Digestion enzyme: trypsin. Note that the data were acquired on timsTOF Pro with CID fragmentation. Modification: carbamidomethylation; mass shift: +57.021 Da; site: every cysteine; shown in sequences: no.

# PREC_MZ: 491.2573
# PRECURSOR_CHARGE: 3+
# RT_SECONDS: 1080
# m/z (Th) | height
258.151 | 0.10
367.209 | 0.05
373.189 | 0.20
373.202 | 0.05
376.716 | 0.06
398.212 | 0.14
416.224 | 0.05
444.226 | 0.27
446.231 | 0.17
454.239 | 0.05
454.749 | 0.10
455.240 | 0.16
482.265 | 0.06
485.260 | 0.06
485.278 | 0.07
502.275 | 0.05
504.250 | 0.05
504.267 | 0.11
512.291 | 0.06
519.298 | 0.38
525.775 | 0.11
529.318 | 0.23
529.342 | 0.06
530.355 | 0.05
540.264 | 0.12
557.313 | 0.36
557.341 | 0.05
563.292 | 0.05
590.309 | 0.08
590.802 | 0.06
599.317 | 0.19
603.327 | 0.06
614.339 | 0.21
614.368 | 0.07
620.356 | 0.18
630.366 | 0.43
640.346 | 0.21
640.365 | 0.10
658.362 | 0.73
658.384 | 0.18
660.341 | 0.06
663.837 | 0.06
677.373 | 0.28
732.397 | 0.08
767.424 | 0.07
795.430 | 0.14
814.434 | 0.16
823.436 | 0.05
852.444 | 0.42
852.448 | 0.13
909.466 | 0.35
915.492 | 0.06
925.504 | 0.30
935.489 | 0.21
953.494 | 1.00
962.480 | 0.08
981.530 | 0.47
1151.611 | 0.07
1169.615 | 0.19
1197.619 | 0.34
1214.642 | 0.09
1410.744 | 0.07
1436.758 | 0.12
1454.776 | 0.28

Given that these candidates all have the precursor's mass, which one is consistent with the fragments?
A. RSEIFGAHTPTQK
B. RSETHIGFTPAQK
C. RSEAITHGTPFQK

Option C.

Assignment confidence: very high
Fragment annotation: 519.298 y4, 620.356 y5 +T, 677.373 y6 +G, 814.434 y7 +H, 915.492 y8 +T, 367.209 y10(3+) +AI, 373.189 b3 +RSE, 444.226 b4 +A, 557.313 b5 +I, 658.362 b6 +T, 795.430 b7 +H, 398.212 b7(2+), 852.444 b8 +G, 953.494 b9 +T, 525.775 b10(2+) +P, 1197.619 b11 +F, 599.317 b11(2+), 258.151 y2-NH3, 502.275 y4-NH3, 603.327 y5-NH3, 660.341 y6-NH3, 640.346 b6-H2O, 935.489 b9-H2O, 590.309 b11-H2O(2+), 590.802 b11-NH3(2+), 529.318 a5, 630.366 a6, 767.424 a7, 925.504 a9, 485.260 precursor-H2O(3+)